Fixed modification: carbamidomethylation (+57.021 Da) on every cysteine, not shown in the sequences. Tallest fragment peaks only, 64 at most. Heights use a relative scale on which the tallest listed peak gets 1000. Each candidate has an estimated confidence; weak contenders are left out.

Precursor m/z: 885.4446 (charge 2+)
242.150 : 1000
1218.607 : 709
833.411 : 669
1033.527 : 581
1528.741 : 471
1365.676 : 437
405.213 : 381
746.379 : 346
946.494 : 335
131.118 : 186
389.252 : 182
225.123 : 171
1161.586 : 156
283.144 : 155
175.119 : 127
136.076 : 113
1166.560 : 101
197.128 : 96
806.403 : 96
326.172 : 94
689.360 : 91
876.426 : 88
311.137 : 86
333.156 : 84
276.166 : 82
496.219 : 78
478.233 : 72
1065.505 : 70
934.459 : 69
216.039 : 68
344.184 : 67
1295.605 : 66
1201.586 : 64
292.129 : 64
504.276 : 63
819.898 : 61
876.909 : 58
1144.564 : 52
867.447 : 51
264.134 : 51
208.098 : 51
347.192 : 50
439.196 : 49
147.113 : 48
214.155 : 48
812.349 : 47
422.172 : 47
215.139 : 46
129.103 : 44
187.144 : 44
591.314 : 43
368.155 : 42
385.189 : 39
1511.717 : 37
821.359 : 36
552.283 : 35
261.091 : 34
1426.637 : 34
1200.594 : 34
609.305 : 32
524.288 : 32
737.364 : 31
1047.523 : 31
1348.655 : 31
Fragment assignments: [(175.119, "y1"), (276.166, "y2"), (389.252, "y3"), (504.276, "y4"), (689.360, "y6"), (746.379, "y7"), (833.411, "y8"), (946.494, "y9"), (1033.527, "y10"), (1161.586, "y11"), (1218.607, "y12"), (1365.676, "y13"), (1528.741, "y14"), (242.150, "b2"), (405.213, "b3"), (552.283, "b4"), (609.305, "b5"), (737.364, "b6"), (1144.564, "y11-NH3"), (1200.594, "y12-H2O"), (1201.586, "y12-NH3"), (1348.655, "y13-NH3"), (1511.717, "y14-NH3"), (819.898, "y15-H2O 2+"), (225.123, "b2-NH3"), (214.155, "a2"), (524.288, "a4"), (187.144, "int. LT-CO"), (197.128, "int. LT-H2O"), (215.139, "int. LT"), (264.134, "int. QY-CO"), (283.144, "int. YF-CO"), (292.129, "int. QY"), (311.137, "int. YF"), (333.156, "int. FGQ"), (439.196, "int. QYF"), (496.219, "int. QYFG"), (136.076, "Y immonium")]
Potential peptides:
1. IQYFGQSLSGGQDLTR [0.99]
PTMs: none
Calculated monoisotopic mass: 1768.8744 Da
Precursor error: +0.1 ppm
Intensity explained: 81%
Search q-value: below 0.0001
Precursor neutral mass: 1768.875 Da
Order not shown by the fragments: I1-Q2, G11-Q12

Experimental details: The sample is from Mus musculus. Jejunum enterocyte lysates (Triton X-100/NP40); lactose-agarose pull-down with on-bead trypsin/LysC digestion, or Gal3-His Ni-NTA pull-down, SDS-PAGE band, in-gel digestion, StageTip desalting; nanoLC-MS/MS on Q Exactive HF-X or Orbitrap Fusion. Conditions of this sample: strain: C57BL/6; material: jejunum enterocytes. The peptides result from digestion with trypsin. Precursors were fragmented using HCD.